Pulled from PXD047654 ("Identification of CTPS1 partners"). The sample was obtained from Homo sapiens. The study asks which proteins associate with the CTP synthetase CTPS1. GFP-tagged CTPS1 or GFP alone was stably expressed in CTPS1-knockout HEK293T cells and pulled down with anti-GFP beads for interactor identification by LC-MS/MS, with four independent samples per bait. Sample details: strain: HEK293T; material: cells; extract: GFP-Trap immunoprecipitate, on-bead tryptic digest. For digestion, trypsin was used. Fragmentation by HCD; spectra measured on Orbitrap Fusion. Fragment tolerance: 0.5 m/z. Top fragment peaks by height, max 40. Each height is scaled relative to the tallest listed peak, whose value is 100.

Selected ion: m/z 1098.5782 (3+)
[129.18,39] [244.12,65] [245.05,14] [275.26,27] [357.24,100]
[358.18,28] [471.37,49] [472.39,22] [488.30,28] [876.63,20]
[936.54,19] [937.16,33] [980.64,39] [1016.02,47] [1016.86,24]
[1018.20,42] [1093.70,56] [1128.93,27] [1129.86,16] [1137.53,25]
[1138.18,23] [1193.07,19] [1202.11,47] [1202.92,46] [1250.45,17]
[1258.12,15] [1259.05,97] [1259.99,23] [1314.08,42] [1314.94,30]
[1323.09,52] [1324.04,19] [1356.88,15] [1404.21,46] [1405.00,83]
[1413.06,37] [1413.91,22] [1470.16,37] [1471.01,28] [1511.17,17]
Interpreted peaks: y2 = 275.26; y4 = 471.37; y17^2 = 1016.02; y19^2 = 1137.53; y20^2 = 1202.11; y21^2 = 1258.12; y23^2 = 1404.21; y23^3 = 936.54; b2 = 244.12; b3 = 357.24; b4 = 488.30; y1-H2O = 129.18; y9-H2O = 1093.70; b3 M+1 = 358.18
Peptide call: NELMYQLEQDHDLQAILQERELLPVKK
Reliability: probable, 90%
Formula: C145H237N39O46S
Precursor error: +0.1 ppm
Explained intensity: 41%
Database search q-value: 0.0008
Source protein: ATP-dependent RNA helicase A (DHX9, Q08211)
Protein positions: 366-392
Taxon: Homo sapiens
Order not shown by the fragments: N1-E2, Y5-Q6, Q9-D10, H11-L23, P24-V25